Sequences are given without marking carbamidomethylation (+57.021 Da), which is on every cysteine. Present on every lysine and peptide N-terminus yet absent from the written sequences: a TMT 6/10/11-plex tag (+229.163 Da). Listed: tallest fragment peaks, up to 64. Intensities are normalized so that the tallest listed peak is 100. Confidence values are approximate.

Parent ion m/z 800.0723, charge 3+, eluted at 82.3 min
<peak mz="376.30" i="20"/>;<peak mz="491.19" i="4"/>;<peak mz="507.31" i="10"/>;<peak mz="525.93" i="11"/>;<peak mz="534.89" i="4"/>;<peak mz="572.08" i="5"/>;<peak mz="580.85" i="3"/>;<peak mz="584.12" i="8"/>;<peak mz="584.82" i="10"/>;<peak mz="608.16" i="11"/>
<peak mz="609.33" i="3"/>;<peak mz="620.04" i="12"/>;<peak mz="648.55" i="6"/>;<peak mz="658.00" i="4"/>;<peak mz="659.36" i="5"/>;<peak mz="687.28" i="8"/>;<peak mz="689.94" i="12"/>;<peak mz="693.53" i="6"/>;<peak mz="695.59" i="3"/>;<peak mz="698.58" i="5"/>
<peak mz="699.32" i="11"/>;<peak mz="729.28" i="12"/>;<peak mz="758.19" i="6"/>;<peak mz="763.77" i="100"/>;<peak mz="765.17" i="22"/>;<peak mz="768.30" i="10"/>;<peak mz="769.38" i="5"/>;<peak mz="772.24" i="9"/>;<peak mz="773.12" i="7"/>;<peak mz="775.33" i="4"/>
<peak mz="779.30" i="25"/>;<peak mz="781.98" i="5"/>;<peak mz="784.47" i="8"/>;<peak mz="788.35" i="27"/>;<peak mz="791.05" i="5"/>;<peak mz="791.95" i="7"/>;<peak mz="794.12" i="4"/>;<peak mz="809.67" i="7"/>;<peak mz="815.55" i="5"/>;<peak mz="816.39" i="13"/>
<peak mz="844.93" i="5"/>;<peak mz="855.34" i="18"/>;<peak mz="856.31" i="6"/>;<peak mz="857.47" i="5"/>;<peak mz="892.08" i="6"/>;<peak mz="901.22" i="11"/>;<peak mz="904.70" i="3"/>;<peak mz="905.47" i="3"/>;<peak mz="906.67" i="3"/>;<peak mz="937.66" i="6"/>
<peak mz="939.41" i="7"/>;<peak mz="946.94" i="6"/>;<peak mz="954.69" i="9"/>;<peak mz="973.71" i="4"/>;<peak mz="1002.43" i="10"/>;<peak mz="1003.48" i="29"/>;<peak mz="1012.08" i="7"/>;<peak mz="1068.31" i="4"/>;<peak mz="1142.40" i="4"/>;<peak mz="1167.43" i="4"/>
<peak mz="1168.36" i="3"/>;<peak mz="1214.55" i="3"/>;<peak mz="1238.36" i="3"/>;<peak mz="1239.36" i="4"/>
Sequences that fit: {"LPDEDPTAVAGTFSCTMK": 0.99}
Chemical formula: C98[13C]8H170N22[15N]2O34S2
Backbone bonds with an ion: 8 of 17
Species: Mus musculus
Precursor neutral mass: 2397.195 Da
Residues whose order the peaks leave open: L1-V9, G11-T12
Peak identities: 376.30 y1; 507.31 y2; 584.12 b9++; 608.16 y3; 609.33 y3 13C; 620.04 b10++; 689.94 b12-H2O++; 699.32 b12++; 763.77 b13-H2O++ or b13-NH3++; 768.30 y4; 769.38 y4 13C; 772.24 b13++; 816.39 b14++; 855.34 y5; 856.31 y5 13C; 1002.43 y6; 1012.08 b17++; 1214.55 y9-NH3

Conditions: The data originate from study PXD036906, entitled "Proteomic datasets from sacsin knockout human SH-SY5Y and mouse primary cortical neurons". The sample originates from Mus musculus. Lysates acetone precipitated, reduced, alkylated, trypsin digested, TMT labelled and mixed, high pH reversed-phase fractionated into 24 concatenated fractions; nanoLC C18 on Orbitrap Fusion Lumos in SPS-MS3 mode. Digest: trypsin. The experiment used CID for fragmentation. Fragment m/z values are accurate only to about 0.5.